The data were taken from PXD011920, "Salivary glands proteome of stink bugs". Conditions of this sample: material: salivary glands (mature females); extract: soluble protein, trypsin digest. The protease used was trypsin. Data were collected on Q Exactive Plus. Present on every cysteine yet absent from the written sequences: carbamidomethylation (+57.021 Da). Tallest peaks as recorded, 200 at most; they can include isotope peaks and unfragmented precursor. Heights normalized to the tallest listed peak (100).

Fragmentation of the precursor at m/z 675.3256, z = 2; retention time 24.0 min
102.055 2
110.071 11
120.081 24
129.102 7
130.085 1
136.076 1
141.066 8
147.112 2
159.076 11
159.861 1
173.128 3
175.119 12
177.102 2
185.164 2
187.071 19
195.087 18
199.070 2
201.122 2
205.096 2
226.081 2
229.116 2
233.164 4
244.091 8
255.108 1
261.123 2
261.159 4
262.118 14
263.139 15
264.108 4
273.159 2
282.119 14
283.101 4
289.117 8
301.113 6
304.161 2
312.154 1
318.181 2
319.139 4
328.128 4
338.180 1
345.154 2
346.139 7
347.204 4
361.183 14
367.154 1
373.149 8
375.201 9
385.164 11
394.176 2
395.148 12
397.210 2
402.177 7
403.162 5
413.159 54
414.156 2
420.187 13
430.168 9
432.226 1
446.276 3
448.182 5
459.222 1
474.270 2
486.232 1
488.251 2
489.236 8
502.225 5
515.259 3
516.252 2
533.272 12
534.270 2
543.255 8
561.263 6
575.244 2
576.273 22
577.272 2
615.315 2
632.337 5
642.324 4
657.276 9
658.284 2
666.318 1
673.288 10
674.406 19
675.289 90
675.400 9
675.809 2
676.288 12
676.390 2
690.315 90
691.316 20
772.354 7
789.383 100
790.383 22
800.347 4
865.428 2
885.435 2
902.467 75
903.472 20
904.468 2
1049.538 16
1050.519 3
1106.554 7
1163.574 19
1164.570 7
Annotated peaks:
789.383	y7
690.315	y6
902.467	y8
120.081	imm F
576.273	y5
790.383	y7+i
691.316	y6+i
903.472	y8+i
1163.574	y11
187.071	b2
1049.538	y9
361.183	y3
262.118	int. GGF
420.187	a5
533.272	a6
175.119	y1
159.076	a2
673.288	y6-NH3
430.168	b5-H2O
375.201	int. GGFL
489.236	y4
543.255	b6-H2O
244.091	b3
1106.554	y10
1164.570	y11+i
772.354	y7-NH3
301.113	b4
561.263	b6
448.182	b5
261.159	int. FL
642.324	b7-H2O
233.164	int. FL-CO
283.101	b4-H2O
904.468	y8+2i
577.272	y5+i
205.096	int. GF
474.270	int. FLVN
885.435	y8-NH3
226.081	b3-H2O
102.055	imm E
534.270	a6+i
304.161	y2
318.181	int. GFL
177.102	int. GF-CO
666.318	p-H2O²⁺
Matches:
- GEGGFLVNSQGER - 99%
Mods: none; Chemical formula: C56H88N18O21; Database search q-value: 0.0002